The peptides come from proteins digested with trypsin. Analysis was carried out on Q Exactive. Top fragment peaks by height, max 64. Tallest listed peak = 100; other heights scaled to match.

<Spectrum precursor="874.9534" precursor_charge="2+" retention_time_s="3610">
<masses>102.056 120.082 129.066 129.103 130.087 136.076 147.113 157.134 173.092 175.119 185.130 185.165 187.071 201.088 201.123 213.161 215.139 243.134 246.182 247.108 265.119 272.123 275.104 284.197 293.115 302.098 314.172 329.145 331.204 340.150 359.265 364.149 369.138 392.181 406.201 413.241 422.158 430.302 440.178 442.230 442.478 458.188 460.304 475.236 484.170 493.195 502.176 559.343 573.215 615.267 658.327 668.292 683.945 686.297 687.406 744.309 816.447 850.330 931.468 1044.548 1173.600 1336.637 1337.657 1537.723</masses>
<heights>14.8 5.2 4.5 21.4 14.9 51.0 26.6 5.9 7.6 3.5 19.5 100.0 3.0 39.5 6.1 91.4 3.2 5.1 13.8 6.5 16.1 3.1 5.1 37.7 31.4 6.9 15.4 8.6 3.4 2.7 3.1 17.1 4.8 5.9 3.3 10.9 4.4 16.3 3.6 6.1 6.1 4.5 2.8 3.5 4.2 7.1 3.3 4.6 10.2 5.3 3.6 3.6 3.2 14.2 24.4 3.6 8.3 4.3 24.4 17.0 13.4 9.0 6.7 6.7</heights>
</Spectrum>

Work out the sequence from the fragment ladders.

Converting the precursor at m/z 874.9534 (2+) to neutral mass gives 1747.892 Da.

Series: y; read from: C-terminus; start: water plus a proton (19.018):
y1 147.113: +128.095 = K
y2 246.182: +99.069 = V
y3 359.265: +113.083 = L/I
y4 430.302: +71.037 = A
y5 559.343: +129.041 = E
y 687.406: +128.063 = a gap consistent with Q, or A + G
y 816.447: +129.041 = E
y 931.468: +115.021 = D
y 1044.548: +113.080 = L/I
y 1173.600: +129.052 = E
Subtract the last y ion from the whole peptide (MH+): 575.30 = an unassigned stretch

Take a proton (1.007) as the start and read the b series from the N-terminus:
b2 213.161: +212.154 = a gap consistent with L/I + V
b3 284.197: +71.036 = A
b4 413.241: +129.044 = E

Joining the ladders at b 413.241 and y 1173.600: 163.07 = Y

Putting the steps together: [212.154]AEYELDE[128.063]EALVK. This is not a full sequence. L is written for L/I.

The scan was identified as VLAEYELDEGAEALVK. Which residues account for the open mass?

212.154: VL, 212.152 by calculation
128.063: GA, 128.059 by calculation
Whole peptide: calculated 1747.888 Da, measured 1747.892.

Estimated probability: 99%
Fragment annotation: immonium E at 102.056, int. GA at 129.066, y1-H2O at 129.103, y1-NH3 at 130.087, immonium Y at 136.076, y1 at 147.113, int. LA-CO at 157.134, int. AE-CO at 173.092, int. LA at 185.130, a2 at 185.165, int. EG at 187.071, int. AE at 201.088, b2 at 213.161, int. EL-CO at 215.139, int. EL at 243.134, y2 at 246.182, int. EY-CO at 265.119, int. AEA at 272.123, int. EY-H2O at 275.104, b3 at 284.197, int. EY at 293.115, int. DEG at 302.098, int. LAE at 314.172, int. GAEA at 329.145, y3 at 359.265, int. AEY at 364.149, b4 at 413.241, int. EYE at 422.158, y4 at 430.302, int. AEYE at 493.195, y5 at 559.343, y7 at 687.406, y8 at 816.447, y9 at 931.468, y10 at 1044.548, y11 at 1173.600, y12 at 1336.637